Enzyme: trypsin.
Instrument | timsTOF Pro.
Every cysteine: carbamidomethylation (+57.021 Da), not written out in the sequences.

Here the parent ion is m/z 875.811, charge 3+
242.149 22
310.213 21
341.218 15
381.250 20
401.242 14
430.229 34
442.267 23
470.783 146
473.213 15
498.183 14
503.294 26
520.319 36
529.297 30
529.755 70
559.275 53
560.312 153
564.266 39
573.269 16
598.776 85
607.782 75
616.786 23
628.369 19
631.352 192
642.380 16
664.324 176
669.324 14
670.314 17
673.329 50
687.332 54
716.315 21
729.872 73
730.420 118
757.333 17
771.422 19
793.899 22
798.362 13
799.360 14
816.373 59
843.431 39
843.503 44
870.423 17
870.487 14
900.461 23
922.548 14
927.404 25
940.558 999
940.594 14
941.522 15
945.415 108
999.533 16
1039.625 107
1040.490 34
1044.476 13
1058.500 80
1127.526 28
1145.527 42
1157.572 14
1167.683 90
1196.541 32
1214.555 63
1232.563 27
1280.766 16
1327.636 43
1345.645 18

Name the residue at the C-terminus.
R, arginine.

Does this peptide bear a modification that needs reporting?
The answer is no.

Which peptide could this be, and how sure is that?
TSIQEQEELSSLLQVPIVAGTINR [0.99]

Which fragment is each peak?
ion	m/z
int(IQ)	242.149
int(VPI)	310.213
int(LQV)	341.218
int(PIVA)	381.250
int(LSSL)	401.242
b4	430.229
int(SLLQ)	442.267
y9²⁺	470.783
y4	503.294
y10²⁺	520.319
b5	559.275
y5	560.312
y6	631.352
b6-H2O	669.324
b6	687.332
y7	730.420
b7-H2O	798.362
b7	816.373
y8	843.503
y9-H2O	922.548
b8-H2O	927.404
y9	940.558
b8	945.415
y10	1039.625
b9-H2O	1040.490
b9	1058.500
b10-H2O	1127.526
b10	1145.527
y11	1167.683
b11-H2O	1214.555
b11	1232.563
y12	1280.766
b12-H2O	1327.636
b12	1345.645

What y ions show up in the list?
y4, y5, y6, y7, y8, y9, y10, y11 and y12.

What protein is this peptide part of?
Eukaryotic translation initiation factor 6 (EIF6, A0A815IM56, Adineta steineri), residues 193 to 216.